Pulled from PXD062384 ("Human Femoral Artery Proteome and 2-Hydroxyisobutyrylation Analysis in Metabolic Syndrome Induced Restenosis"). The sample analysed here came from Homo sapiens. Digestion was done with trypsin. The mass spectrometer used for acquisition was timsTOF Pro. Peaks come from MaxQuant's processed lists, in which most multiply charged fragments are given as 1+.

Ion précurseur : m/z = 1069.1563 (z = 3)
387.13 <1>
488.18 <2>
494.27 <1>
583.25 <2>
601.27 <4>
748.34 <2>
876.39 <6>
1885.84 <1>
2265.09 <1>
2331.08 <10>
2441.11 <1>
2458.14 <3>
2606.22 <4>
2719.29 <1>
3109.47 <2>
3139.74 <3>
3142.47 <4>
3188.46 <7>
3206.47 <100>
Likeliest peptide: C(+57.02)PETLFQPSFIGMESAGIHETTYN(+0.98)SIM(+15.99)K
Estimated probability: 0.70
Precursor neutral mass: 3204.447 Da
Ions assigned: 387.13 = b3 | 488.18 = b4 | 494.27 = y4 | 583.25 = b5-H2O | 601.27 = b5 | 748.34 = b6 | 876.39 = b7 | 1885.84 = y17 | 2441.11 = y22-NH3 | 2458.14 = y22